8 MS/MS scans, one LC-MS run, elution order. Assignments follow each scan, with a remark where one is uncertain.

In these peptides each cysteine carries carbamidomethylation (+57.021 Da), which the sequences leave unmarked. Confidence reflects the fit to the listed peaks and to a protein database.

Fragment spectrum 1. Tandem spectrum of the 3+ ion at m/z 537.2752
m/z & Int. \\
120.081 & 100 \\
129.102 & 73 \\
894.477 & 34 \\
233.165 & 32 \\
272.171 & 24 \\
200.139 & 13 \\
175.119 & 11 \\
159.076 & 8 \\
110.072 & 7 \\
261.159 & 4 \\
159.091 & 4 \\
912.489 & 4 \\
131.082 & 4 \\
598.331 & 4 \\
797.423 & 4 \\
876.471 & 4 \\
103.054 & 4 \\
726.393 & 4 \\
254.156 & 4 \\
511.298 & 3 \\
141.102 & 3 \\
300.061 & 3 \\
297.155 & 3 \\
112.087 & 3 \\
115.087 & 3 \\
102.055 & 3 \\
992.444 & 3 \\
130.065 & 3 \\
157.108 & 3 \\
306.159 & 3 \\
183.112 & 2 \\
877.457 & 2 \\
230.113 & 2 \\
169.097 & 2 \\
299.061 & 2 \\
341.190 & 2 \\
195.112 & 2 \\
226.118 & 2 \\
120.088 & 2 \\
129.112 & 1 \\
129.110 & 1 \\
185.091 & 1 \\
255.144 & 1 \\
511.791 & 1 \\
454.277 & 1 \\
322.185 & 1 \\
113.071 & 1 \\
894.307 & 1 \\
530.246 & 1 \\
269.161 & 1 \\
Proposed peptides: {"FLSAAKPAGASGLS[Phospho]PR": "98%"}
PTMs: phosphorylation on S14
Peaks accounted for: [(175.119, "y1"), (272.171, "y2"), (992.444, "y10"), (261.159, "b2"), (157.108, "y1-H2O"), (255.144, "y2-NH3"), (341.190, "y3-H3PO4"), (454.277, "y4-H3PO4"), (511.298, "y5-H3PO4"), (598.331, "y6-H3PO4"), (726.393, "y8-H3PO4"), (797.423, "y9-H3PO4"), (894.477, "y10-H3PO4"), (511.791, "y11-H3PO4^2"), (233.165, "a2"), (131.082, "internal SA-CO"), (141.102, "internal PA-CO"), (159.076, "internal SA"), (169.097, "internal PA"), (200.139, "internal AK"), (226.118, "internal PAG"), (230.113, "internal SAA"), (297.155, "internal PAGA"), (112.087, "imm(R-NH3)"), (120.081, "imm(F)"), (129.112, "imm(R)")]

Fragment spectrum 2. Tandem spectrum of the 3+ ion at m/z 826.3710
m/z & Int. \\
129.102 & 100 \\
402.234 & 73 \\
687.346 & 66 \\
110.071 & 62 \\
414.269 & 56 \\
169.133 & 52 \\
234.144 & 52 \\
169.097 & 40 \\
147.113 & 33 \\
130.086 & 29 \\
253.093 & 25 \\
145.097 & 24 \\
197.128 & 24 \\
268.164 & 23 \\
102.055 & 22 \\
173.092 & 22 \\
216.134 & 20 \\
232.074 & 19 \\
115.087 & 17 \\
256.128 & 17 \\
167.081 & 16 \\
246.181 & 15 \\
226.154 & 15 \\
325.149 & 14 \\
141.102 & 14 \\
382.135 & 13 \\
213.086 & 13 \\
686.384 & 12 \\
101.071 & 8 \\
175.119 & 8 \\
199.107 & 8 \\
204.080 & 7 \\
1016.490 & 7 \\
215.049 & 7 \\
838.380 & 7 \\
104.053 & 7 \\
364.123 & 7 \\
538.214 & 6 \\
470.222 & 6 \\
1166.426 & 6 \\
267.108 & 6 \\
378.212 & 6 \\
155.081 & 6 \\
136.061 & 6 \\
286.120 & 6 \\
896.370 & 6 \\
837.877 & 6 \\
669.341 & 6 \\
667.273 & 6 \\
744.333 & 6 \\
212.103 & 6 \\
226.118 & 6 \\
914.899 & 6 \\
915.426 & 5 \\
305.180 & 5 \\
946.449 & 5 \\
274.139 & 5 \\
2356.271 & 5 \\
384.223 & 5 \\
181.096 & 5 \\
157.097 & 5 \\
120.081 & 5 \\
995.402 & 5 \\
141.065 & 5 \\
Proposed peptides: {"TATS[Phospho]PKETVEEGVEHDPGMPASK": "80%", "TATSPKET[Phospho]VEEGVEHDPGMPASK": "5%"}
Too few site-determining ions to place the modification firmly.
Peaks accounted for for the leading candidate: [(147.113, "y1"), (234.144, "y2"), (305.180, "y3"), (402.234, "y4"), (687.346, "y7"), (470.222, "y9^2"), (173.092, "b2"), (274.139, "b3"), (896.370, "b8"), (129.102, "y1-H2O"), (130.086, "y1-NH3"), (216.134, "y2-H2O"), (384.223, "y4-H2O"), (669.341, "y7-H2O"), (155.081, "b2-H2O"), (256.128, "b3-H2O"), (145.097, "a2"), (141.102, "internal PA-CO"), (157.097, "internal GV"), (169.097, "internal PA"), (213.086, "internal DP"), (226.154, "internal PK"), (253.093, "internal HD"), (267.108, "internal EH"), (286.120, "internal PGM"), (364.123, "internal EHD-H2O"), (382.135, "internal EHD"), (102.055, "imm(E)"), (104.053, "imm(M)"), (110.071, "imm(H)")]

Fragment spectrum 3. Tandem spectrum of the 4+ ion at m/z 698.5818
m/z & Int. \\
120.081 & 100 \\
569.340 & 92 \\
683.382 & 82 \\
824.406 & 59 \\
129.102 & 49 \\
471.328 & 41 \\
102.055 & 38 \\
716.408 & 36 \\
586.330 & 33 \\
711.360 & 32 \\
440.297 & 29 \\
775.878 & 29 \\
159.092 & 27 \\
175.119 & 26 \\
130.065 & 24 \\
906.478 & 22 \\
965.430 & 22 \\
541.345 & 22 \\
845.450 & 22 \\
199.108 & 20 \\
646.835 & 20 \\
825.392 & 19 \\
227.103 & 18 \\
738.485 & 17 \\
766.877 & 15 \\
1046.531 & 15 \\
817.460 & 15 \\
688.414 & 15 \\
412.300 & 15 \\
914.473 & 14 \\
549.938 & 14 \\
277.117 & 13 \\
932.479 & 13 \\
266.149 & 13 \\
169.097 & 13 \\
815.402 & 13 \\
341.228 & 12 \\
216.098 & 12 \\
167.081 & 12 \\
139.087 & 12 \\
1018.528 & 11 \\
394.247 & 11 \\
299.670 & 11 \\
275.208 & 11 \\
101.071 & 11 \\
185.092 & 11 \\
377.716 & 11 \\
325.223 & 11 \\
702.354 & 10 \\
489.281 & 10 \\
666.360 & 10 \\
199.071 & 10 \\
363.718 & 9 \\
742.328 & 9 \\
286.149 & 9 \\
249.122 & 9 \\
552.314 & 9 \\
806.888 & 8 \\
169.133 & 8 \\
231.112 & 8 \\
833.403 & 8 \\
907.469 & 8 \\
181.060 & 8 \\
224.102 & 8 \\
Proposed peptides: {"RALVEFESNPEETREPGS[Phospho]PPSVQR": "98%"}
PTMs: phosphorylation on S18
Peaks accounted for: [(175.119, "y1"), (489.281, "y4"), (586.330, "y5"), (683.382, "y6"), (341.228, "b3"), (440.297, "b4"), (569.340, "b5"), (716.408, "b6"), (845.450, "b7"), (932.479, "b8"), (1046.531, "b9"), (286.149, "y2-NH3"), (666.360, "y6-NH3"), (906.478, "y9-H3PO4"), (646.835, "y12-H3PO4^2"), (711.360, "y13-H3PO4^2"), (775.878, "y14-H3PO4^2"), (824.406, "y15-H3PO4^2"), (552.314, "b5-NH3"), (914.473, "b8-H2O"), (412.300, "a4"), (541.345, "a5"), (688.414, "a6"), (817.460, "a7"), (1018.528, "a9"), (167.081, "internal PS-H2O"), (185.092, "internal PS"), (199.108, "internal PE-CO"), (227.103, "internal PE"), (249.122, "internal EF-CO"), (277.117, "internal EF"), (101.071, "imm(Q)"), (102.055, "imm(E)"), (120.081, "imm(F)")]

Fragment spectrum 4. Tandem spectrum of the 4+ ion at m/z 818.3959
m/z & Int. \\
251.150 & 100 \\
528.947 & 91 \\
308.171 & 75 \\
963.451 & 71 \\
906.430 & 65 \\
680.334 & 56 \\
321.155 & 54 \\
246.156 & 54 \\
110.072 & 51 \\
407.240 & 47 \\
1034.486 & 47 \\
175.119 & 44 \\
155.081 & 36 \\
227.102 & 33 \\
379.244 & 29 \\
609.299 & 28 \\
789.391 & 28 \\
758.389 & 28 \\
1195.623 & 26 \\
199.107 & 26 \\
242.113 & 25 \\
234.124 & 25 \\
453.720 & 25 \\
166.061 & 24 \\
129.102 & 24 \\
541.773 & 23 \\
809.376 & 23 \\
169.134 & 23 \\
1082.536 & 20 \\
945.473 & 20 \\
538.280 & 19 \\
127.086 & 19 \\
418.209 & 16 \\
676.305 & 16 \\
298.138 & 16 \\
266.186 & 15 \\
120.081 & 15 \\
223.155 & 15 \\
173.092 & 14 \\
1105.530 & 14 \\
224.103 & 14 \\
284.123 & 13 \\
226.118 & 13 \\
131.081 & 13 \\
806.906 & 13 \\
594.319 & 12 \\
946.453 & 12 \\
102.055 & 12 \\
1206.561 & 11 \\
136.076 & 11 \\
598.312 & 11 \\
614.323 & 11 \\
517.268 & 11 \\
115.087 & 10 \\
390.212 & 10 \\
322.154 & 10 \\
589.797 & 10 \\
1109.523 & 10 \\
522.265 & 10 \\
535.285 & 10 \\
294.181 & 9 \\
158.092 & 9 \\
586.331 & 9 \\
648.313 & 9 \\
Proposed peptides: {"LHGVPSEGPAHIPPGS[Phospho]PPVSATAAGPEASFEAR": "98%"}
PTMs: phosphorylation on S16
Peaks accounted for: [(175.119, "y1"), (246.156, "y2"), (522.265, "y4"), (609.299, "y5"), (680.334, "y6"), (809.376, "y7"), (906.430, "y8"), (453.720, "y8^2"), (963.451, "y9"), (1034.486, "y10"), (1105.530, "y11"), (1206.561, "y12"), (251.150, "b2"), (308.171, "b3"), (407.240, "b4"), (945.473, "b10"), (1082.536, "b11"), (541.773, "b11^2"), (1195.623, "b12"), (598.312, "b12^2"), (158.092, "y1-NH3"), (758.389, "b16-H3PO4^2"), (806.906, "b17-H3PO4^2"), (223.155, "a2"), (379.244, "a4"), (127.086, "internal GP-CO"), (155.081, "internal GP"), (173.092, "internal AT"), (199.107, "internal PE-CO"), (226.118, "internal GPA"), (227.102, "internal PE"), (284.123, "internal EGP"), (294.181, "internal PPV"), (298.138, "internal PEA"), (102.055, "imm(E)"), (110.072, "imm(H)"), (120.081, "imm(F)")]

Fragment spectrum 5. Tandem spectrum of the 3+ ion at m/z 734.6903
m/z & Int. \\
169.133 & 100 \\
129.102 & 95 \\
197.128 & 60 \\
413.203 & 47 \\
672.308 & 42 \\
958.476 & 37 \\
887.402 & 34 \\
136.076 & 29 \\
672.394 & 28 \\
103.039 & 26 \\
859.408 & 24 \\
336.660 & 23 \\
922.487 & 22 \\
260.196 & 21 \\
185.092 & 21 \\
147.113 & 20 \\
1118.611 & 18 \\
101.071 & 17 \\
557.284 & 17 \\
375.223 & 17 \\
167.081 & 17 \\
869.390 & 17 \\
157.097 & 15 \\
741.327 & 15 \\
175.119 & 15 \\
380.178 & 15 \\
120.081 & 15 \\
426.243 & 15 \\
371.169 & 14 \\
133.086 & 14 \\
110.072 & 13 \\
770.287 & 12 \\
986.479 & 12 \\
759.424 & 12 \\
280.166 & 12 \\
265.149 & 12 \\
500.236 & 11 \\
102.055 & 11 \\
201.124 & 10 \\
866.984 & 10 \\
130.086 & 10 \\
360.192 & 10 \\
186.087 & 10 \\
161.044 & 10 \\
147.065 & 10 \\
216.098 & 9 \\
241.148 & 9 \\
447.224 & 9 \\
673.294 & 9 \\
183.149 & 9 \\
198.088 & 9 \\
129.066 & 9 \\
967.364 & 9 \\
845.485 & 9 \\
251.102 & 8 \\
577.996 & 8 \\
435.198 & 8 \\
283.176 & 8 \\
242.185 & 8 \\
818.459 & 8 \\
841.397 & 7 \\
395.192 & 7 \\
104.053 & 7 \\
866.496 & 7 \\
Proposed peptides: {"RSLS[Phospho]MDSQVPVYSPSIDLK": "60%", "RS[Phospho]LSMDSQVPVYSPSIDLK": "35%"}
Too few site-determining ions to place the modification firmly.
Peaks accounted for for the leading candidate: [(147.113, "y1"), (260.196, "y2"), (375.223, "y3"), (672.394, "y6"), (759.424, "y7"), (922.487, "y8"), (1118.611, "y10"), (770.287, "b6"), (129.102, "y1-H2O"), (130.086, "y1-NH3"), (242.185, "y2-H2O"), (426.243, "b4-H3PO4"), (557.284, "b5-H3PO4"), (672.308, "b6-H3PO4"), (336.660, "b6-H3PO4^2"), (380.178, "b7-H3PO4^2"), (887.402, "b8-H3PO4"), (967.364, "b8-H2O"), (986.479, "b9-H3PO4"), (360.192, "internal PVY"), (413.203, "internal PSID"), (447.224, "internal PVYS"), (101.071, "imm(Q)"), (104.053, "imm(M)"), (136.076, "imm(Y)")]

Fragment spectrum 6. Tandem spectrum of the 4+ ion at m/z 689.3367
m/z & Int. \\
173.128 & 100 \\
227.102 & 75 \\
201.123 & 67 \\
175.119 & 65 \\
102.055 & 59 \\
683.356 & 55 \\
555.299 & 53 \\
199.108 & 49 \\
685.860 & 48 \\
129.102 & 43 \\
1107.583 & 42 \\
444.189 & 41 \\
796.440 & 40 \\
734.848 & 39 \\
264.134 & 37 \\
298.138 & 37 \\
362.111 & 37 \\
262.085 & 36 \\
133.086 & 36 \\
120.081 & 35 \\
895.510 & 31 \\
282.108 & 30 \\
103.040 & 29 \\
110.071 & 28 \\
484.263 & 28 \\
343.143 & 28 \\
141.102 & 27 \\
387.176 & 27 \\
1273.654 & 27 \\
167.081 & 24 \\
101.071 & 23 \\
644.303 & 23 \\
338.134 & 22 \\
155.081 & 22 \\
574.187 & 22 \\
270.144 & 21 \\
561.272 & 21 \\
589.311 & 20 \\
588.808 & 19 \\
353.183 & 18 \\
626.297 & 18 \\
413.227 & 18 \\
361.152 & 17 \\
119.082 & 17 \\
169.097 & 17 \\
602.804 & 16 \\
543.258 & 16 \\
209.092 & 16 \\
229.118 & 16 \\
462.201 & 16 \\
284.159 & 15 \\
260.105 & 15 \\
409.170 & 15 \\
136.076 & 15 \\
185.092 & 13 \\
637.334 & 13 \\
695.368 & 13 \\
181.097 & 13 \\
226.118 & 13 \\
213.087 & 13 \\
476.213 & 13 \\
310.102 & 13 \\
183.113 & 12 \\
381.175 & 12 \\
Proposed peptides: {"TVTCVTVVEPEAPPS[Phospho]PDVLQAATHR": "99%"}
PTMs: phosphorylation on S15
Peaks accounted for: [(175.119, "y1"), (413.227, "y3"), (484.263, "y4"), (555.299, "y5"), (683.356, "y6"), (796.440, "y7"), (895.510, "y8"), (1107.583, "y10"), (734.848, "y13^2"), (201.123, "b2"), (462.201, "b4"), (561.272, "b5"), (588.808, "y11-H3PO4^2"), (1273.654, "y12-H3PO4"), (637.334, "y12-H3PO4^2"), (685.860, "y13-H3PO4^2"), (183.113, "b2-H2O"), (284.159, "b3-H2O"), (444.189, "b4-H2O"), (543.258, "b5-H2O"), (644.303, "b6-H2O"), (173.128, "a2"), (141.102, "internal AP-CO"), (169.097, "internal AP"), (185.092, "internal PD-CO"), (199.108, "internal EP-CO"), (209.092, "internal EP-H2O"), (213.087, "internal PD"), (227.102, "internal EP"), (229.118, "internal VE"), (260.105, "internal CV"), (262.085, "internal TC"), (298.138, "internal PEA"), (343.143, "internal VTC-H2O"), (361.152, "internal VTC"), (362.111, "internal PPS[Phospho]"), (574.187, "internal PPS[Phospho]PD"), (101.071, "imm(Q)"), (102.055, "imm(E)"), (110.071, "imm(H)"), (589.311, "y11-H3PO4^2 iso1")]

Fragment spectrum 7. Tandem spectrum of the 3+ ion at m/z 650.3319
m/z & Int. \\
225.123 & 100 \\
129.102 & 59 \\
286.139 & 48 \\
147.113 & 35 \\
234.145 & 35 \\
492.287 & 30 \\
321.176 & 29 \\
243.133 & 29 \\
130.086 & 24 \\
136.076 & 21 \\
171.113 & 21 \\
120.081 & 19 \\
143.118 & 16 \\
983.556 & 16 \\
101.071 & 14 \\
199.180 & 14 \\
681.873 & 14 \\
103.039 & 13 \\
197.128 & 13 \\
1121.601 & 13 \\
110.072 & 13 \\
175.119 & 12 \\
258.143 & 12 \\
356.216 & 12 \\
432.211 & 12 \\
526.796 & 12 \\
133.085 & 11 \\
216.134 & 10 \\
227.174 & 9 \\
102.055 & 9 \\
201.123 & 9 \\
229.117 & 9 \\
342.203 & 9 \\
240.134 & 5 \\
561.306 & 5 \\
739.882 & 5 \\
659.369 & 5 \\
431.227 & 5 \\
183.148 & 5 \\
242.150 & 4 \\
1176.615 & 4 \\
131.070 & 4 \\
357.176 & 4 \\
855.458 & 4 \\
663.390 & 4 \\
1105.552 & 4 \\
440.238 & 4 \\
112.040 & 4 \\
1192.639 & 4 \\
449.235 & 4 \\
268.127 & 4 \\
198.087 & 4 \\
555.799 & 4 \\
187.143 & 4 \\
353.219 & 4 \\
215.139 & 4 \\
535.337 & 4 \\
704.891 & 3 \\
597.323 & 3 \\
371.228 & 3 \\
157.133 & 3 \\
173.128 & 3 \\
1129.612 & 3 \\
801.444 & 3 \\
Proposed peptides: {"[Acetyl]-SLLDGLASS[Phospho]PRAPLQSSK": "98%"}
PTMs: acetylation on the N-terminus and phosphorylation on S9
Peaks accounted for: [(147.113, "y1"), (234.145, "y2"), (321.176, "y3"), (449.235, "y4"), (225.123, "y4^2"), (659.369, "y6"), (983.556, "y9"), (492.287, "y9^2"), (739.882, "y14^2"), (243.133, "b2"), (356.216, "b3"), (129.102, "y1-H2O"), (130.086, "y1-NH3"), (216.134, "y2-H2O"), (431.227, "y4-H2O"), (432.211, "y4-NH3"), (526.796, "y10-H3PO4^2"), (1121.601, "b11-H3PO4"), (561.306, "b11-H3PO4^2"), (1192.639, "b12-H3PO4"), (102.055, "a1"), (215.139, "a2"), (143.118, "internal GL-CO"), (171.113, "internal GL"), (199.180, "internal LL-CO"), (201.123, "internal LD-CO"), (227.174, "internal LL"), (229.117, "internal LD"), (242.150, "internal LQ"), (286.139, "internal LDG"), (342.203, "internal LLD"), (357.176, "internal DGLA"), (535.337, "internal PRAPL"), (663.390, "internal PRAPLQ"), (101.071, "imm(Q)")]

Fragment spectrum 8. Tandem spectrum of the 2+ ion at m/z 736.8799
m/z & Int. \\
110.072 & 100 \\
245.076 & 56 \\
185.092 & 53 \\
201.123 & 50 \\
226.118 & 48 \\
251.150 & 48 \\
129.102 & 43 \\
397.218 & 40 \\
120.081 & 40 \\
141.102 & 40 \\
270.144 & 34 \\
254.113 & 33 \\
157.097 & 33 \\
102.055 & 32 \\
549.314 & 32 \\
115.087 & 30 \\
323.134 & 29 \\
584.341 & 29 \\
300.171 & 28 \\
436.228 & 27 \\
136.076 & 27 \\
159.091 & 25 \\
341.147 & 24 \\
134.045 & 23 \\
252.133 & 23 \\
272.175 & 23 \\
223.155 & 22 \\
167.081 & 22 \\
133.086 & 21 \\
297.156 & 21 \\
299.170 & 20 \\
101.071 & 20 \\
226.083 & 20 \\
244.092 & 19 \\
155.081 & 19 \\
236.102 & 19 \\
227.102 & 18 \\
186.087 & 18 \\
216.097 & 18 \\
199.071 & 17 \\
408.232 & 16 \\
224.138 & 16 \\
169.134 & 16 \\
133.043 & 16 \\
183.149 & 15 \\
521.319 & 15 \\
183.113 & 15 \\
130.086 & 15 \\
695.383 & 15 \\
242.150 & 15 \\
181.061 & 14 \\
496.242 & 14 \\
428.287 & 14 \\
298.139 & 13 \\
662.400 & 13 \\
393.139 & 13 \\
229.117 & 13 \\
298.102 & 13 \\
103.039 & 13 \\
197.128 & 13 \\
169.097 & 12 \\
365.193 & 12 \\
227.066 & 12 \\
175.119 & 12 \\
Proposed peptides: {"SPS[Phospho]SLLIANLHLQ": "35%", "S[Phospho]PSSLLIANLHLQ": "30%", "SPSS[Phospho]LLIANLHLQ": "25%"}
Too few site-determining ions to place the modification firmly.
Peaks accounted for for the leading candidate: [(397.218, "y3"), (695.383, "y6"), (185.092, "b2"), (242.150, "y2-H2O"), (167.081, "b2-H2O"), (254.113, "b3-H3PO4"), (341.147, "b4-H3PO4"), (157.097, "a2"), (299.170, "internal IAN"), (365.193, "internal NLH"), (436.228, "internal ANLH"), (101.071, "imm(Q)"), (110.072, "imm(H)")]

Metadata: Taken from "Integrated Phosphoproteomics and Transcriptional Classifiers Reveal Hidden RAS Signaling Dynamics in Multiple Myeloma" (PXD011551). The specimen is from Homo sapiens. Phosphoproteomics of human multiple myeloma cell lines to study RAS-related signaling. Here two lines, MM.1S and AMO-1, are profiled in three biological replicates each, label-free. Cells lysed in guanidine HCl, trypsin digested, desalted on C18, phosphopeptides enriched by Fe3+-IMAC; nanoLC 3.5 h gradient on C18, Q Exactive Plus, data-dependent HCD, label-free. Sample conditions: health: multiple myeloma; strain: MM.1S; extract: phosphopeptide enrichment (Fe3+-IMAC). Proteins were proteolysed with trypsin. Instrument: Q Exactive Plus, HCD.